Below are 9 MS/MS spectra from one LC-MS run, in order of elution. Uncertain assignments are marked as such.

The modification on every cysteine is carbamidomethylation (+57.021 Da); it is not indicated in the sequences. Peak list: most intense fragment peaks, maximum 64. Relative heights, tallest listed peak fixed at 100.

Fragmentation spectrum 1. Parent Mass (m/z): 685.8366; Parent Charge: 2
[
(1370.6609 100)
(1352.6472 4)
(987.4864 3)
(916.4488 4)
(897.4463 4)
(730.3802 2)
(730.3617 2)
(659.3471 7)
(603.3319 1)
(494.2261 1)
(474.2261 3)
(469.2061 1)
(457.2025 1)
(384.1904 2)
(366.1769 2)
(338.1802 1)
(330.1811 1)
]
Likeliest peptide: unidentified

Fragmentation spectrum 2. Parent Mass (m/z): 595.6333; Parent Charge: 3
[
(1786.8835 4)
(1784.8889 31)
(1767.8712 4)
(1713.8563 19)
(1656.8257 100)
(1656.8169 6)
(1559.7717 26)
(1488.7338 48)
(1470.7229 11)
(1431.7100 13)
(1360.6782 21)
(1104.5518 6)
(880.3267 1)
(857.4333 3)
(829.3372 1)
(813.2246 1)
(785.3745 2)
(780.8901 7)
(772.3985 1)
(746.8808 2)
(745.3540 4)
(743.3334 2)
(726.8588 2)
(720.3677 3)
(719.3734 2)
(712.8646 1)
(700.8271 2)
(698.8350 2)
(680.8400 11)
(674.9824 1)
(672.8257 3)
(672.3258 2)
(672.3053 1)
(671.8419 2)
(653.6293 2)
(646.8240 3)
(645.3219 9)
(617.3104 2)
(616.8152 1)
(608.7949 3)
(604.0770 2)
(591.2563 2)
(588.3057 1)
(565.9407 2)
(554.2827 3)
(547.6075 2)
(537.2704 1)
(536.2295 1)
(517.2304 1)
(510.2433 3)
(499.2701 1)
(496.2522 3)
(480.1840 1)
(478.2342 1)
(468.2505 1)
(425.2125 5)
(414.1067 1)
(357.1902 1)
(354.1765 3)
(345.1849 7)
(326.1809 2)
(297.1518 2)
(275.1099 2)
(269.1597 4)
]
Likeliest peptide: no confident match

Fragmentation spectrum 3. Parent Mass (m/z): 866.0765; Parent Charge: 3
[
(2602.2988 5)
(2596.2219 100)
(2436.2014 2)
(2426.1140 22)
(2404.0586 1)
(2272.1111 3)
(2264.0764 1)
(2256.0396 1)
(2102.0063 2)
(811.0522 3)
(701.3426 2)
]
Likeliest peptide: GLAM(ox)EDAEIRWIDCNIGSGLTMK
Conf.: low
Alternatives: GLAMEDAEIRWIDCNIGSGLTM(ox)K [very low]
The peaks do not settle the modification site.
Annotation (top candidate):
701.34	b12²⁺
2426.11	y21
2596.22	p

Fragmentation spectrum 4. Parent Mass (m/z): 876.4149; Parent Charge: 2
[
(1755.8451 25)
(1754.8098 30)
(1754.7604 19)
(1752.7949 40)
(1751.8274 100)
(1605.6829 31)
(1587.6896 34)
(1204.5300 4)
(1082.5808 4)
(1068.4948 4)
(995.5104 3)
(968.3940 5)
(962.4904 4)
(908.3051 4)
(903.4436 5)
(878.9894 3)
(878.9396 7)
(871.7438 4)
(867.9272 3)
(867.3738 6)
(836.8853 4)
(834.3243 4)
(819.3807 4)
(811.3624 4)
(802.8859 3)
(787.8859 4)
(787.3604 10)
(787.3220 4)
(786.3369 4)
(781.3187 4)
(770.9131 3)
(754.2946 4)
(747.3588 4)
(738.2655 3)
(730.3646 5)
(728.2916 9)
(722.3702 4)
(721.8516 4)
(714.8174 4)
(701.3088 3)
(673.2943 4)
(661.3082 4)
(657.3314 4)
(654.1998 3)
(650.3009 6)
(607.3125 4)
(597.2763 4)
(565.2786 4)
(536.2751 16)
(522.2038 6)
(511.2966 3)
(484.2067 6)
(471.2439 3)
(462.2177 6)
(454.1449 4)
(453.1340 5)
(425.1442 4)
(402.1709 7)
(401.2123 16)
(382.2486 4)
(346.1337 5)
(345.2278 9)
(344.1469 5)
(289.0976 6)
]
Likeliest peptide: unassigned

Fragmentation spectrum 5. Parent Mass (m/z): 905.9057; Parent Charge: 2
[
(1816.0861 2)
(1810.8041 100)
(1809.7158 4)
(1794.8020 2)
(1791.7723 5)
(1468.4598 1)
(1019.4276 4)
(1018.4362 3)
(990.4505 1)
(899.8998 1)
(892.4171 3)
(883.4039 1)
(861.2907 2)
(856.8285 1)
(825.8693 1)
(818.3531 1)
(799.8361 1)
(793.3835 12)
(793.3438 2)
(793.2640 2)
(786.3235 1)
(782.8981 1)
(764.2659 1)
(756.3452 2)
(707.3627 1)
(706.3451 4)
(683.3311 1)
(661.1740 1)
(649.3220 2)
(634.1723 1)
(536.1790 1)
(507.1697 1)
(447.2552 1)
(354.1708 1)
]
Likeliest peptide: unidentified

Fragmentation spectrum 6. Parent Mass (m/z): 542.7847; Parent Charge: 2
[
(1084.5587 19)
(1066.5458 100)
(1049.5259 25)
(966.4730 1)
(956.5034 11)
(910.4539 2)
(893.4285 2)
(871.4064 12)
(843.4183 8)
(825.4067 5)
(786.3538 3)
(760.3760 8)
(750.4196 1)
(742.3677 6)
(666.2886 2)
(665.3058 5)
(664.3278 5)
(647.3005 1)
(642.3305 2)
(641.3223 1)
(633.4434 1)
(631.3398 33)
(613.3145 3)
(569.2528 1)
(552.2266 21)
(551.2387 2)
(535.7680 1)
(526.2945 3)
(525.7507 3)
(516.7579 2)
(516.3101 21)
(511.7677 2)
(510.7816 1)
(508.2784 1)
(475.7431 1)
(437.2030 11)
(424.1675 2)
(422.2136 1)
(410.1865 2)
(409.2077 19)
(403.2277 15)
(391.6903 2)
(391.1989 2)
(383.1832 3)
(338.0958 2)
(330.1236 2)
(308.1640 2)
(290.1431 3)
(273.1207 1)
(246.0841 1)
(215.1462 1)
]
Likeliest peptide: EDIPNLIDR
Conf.: medium
Annotation:
273.12	y2-NH3
290.14	y2
403.23	y3
437.20	b4-H2O
516.31	y4
551.24	b5-H2O
552.23	b5-NH3
569.25	b5
664.33	b6-H2O
665.31	b6-NH3
910.45	b8
1084.56	p

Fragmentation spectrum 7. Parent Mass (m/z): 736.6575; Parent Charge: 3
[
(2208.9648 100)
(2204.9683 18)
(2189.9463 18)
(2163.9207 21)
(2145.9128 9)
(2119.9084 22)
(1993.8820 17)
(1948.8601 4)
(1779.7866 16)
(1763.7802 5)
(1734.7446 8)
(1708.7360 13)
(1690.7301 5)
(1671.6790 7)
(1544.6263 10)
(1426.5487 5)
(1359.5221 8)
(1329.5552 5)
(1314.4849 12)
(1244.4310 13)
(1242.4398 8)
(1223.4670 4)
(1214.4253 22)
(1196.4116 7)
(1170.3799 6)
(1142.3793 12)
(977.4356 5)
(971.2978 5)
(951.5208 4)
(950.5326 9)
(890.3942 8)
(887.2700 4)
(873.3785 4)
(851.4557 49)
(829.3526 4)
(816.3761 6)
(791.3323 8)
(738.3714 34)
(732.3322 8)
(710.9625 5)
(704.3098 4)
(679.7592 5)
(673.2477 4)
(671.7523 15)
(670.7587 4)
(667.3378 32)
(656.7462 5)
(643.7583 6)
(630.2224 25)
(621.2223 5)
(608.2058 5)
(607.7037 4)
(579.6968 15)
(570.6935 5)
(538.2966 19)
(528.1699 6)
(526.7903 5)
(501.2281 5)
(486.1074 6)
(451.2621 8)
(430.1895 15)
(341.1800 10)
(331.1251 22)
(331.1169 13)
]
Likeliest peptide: no confident match

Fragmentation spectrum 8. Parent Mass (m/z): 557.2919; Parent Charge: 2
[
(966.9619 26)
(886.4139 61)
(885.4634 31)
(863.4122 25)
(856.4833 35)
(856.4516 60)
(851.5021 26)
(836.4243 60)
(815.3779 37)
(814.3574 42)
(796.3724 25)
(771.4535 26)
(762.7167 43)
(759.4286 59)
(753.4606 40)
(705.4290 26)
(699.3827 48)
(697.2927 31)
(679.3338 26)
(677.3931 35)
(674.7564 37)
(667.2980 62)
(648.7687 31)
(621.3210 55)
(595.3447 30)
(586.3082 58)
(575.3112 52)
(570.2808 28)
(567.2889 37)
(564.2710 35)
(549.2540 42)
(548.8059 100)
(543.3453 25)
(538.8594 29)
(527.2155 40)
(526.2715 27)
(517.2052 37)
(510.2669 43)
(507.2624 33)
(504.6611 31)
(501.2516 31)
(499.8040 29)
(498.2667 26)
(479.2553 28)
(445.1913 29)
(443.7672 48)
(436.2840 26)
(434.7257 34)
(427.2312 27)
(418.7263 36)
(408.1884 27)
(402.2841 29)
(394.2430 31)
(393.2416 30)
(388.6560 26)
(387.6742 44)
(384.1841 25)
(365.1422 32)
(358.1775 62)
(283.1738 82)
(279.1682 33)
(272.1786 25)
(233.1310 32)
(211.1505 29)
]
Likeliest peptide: none found

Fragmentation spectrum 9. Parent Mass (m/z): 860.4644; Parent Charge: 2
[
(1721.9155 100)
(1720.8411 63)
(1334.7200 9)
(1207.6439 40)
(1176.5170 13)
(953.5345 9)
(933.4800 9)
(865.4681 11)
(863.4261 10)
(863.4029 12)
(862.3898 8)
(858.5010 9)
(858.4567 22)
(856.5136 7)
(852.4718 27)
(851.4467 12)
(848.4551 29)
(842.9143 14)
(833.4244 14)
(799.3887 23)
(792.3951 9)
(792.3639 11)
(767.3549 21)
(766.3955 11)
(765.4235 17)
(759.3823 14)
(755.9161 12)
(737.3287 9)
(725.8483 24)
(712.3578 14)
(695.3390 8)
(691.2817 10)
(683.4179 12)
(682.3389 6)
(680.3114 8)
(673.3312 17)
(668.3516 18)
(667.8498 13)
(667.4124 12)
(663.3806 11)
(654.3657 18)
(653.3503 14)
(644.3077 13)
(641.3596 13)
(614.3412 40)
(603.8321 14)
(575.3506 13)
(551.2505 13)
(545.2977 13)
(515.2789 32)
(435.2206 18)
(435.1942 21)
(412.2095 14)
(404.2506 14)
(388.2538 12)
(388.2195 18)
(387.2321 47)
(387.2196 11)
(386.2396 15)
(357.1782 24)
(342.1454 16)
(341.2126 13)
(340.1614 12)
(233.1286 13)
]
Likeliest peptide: no confident match

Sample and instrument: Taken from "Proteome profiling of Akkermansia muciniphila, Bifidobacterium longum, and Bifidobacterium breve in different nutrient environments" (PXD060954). Source organism: Akkermansia muciniphila ATCC BAA-835. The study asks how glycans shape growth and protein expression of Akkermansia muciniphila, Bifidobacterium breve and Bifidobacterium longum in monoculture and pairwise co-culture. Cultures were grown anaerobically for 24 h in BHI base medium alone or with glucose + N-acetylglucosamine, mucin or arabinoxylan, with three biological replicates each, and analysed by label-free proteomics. Conditions of this sample: strain: ATCC BAA-835; treatment: monoculture; medium: BHI base medium; material: cell pellet; time: 24 h. Protease for the digest: trypsin. Data acquired on timsTOF Pro.